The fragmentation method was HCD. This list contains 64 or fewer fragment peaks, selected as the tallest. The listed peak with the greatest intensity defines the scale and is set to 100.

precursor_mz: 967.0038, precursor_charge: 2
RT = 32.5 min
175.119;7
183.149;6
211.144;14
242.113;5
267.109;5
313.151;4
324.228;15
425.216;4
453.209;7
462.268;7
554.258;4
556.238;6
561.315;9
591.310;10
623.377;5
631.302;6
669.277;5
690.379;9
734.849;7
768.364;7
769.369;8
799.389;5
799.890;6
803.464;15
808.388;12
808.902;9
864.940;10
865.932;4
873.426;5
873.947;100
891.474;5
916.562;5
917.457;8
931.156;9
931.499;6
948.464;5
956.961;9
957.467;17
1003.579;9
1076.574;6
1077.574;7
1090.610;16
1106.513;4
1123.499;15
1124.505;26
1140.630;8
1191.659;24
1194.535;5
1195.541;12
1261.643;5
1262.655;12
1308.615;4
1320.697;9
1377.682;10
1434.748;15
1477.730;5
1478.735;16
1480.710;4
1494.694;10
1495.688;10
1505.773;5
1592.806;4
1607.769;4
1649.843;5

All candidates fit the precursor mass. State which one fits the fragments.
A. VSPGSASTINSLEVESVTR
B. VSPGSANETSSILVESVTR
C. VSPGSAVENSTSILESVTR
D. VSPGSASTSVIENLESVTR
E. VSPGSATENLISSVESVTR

Pick B, VSPGSANETSSILVESVTR. Compare the matched b and y ions: 10 for A, 15 for B, 9 for C, 10 for D and 11 for E.

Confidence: 0.90
What each peak is: 175.119 = y1+, 462.268 = y4+, 591.310 = y5+, 690.379 = y6+, 803.464 = y7+, 1003.579 = y9+, 1090.610 = y10+, 1191.659 = y11+, 1320.697 = y12+, 1434.748 = y13+, 1505.773 = y14+, 1592.806 = y15+, 1649.843 = y16+, 873.947 = y17++, 917.457 = y18++, 864.940 = y17-H2O++, 242.113 = int SPG, 313.151 = int PGSA, 556.238 = int PGSANE